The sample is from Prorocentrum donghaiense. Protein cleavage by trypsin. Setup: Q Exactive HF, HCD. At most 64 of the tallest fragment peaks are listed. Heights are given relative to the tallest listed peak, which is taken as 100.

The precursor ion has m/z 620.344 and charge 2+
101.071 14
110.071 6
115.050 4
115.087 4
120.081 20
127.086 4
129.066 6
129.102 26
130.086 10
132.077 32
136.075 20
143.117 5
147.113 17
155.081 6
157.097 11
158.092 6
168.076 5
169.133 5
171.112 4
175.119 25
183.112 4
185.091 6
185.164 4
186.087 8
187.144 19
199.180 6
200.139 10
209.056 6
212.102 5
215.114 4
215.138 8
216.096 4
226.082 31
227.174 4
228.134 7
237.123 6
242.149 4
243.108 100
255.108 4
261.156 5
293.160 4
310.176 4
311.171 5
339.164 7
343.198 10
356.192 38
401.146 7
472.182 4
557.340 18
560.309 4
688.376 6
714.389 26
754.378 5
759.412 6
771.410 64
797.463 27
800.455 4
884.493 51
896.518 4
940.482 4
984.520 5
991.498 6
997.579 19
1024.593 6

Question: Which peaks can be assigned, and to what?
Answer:
175.119: y1
560.309: y5
714.389: y7
771.410: y8
884.493: y9
997.579: y10
243.108: b2
356.192: b3
158.092: y1-NH3
754.378: y8-NH3
226.082: b2-NH3
339.164: b3-NH3
215.114: a2
127.086: internal GP-CO
143.117: internal LG-CO
155.081: internal GP
171.112: internal LG
199.180: internal IL-CO
200.139: internal NL-CO
212.102: internal GPG
227.174: internal IL
228.134: internal NL
242.149: internal QI
101.071: Q immonium

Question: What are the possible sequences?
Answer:
#1 NQILGPGSNLAR [very high, 99%]

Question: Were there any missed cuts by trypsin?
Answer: There are none.

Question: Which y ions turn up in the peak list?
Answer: y1, y5, y7, y8, y9 and y10.

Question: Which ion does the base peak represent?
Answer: Peak m/z 243.108 -> b2: the first 2 residues (NQ), charge 1+.

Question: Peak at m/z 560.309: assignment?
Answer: Ion: y5. m/z: 560.309. Corresponds to the last 5 residues (SNLAR), charge 1+.